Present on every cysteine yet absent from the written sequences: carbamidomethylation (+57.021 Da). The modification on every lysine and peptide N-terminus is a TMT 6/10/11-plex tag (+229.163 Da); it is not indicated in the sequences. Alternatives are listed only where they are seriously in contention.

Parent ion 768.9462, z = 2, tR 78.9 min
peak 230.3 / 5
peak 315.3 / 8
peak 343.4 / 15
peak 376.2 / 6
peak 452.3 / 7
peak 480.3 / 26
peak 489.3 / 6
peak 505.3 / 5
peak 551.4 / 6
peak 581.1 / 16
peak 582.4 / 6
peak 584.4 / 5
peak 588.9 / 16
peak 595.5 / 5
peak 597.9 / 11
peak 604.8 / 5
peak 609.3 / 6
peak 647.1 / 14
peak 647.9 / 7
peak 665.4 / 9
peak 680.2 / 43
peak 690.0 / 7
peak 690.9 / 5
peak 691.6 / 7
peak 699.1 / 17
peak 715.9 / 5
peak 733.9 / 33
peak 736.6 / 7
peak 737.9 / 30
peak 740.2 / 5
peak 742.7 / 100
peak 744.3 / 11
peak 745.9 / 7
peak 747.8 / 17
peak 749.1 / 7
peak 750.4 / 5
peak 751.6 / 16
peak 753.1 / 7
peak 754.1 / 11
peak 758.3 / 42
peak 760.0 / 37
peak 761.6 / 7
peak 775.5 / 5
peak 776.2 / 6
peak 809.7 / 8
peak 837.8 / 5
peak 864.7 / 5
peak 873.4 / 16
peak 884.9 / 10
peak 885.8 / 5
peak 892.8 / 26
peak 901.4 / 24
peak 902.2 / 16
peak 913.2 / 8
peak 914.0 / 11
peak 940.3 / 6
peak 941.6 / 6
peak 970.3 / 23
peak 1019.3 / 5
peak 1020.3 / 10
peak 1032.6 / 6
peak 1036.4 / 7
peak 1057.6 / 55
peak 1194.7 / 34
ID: IHPQTIISGWR, 0.90
Modifications: only the fixed ones | Chemical formula: C68[13C]4H114N19[15N]O17 | Cleavages seen: 3 of 10 | From protein: T-complex protein 1 subunit beta (Cct2, P80314) | Precursor neutral mass: 1535.878 Da
Peak labels: 505.3 (y4) | 1057.6 (y9) | 1194.7 (y10) | 597.9 (y10++) | 343.4 (b1) | 480.3 (b2) | 1032.6 (b7) | 315.3 (a1) | 452.3 (a2) | 588.9 (b9++ or y10-H2O++) | 760.0 (prec-H2O++)

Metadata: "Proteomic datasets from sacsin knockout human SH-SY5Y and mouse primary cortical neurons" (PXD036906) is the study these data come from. This one is from Mus musculus. The digestion used trypsin. The spectra were recorded with CID fragmentation. Low-resolution MS/MS; allow 0.5 m/z on fragment masses.